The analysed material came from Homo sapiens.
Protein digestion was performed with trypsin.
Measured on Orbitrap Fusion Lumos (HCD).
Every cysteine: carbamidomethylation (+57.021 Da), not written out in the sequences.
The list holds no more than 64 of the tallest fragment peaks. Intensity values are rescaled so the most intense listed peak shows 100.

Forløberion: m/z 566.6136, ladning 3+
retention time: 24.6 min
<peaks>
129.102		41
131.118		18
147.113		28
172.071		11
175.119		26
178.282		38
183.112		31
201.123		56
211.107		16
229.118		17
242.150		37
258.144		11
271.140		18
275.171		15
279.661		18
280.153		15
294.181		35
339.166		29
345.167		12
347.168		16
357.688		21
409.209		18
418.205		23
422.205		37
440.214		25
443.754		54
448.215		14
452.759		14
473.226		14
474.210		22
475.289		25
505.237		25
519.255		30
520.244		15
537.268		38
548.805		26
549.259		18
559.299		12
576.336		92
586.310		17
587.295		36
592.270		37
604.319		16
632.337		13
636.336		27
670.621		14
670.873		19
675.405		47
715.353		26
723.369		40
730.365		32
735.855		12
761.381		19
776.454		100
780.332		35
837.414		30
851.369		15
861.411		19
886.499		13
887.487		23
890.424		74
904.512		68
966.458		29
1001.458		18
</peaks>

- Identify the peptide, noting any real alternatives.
  QPHQIQENSVQDFK (99%)

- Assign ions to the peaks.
  * 129.102 = y(1)-H2O
* 723.369 = y(6)
* 537.268 = y(4)
* 422.205 = b(7)-H2O++
* 587.295 = b(5)-NH3
* 294.181 = y(2)
* 837.414 = y(7)
* 519.255 = y(4)-H2O
* 966.458 = y(8)
* 147.113 = y(1)
* 636.336 = y(5)
* 715.353 = b(6)-NH3
* 474.210 = b(4)-NH3
* 357.688 = b(6)-H2O++
* 861.411 = b(7)
* 409.209 = y(3)
* 586.310 = b(5)-H2O
* 604.319 = b(5)
* 520.244 = y(4)-NH3
* 473.226 = b(4)-H2O
* 345.167 = b(3)-H2O

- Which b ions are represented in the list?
  b5 and b7.

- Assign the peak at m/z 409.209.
  Peak at m/z 409.209, assigned y(3): the last 3 residues (DFK), charge 1+.

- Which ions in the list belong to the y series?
  y1, y2, y3, y4, y5, y6, y7 and y8.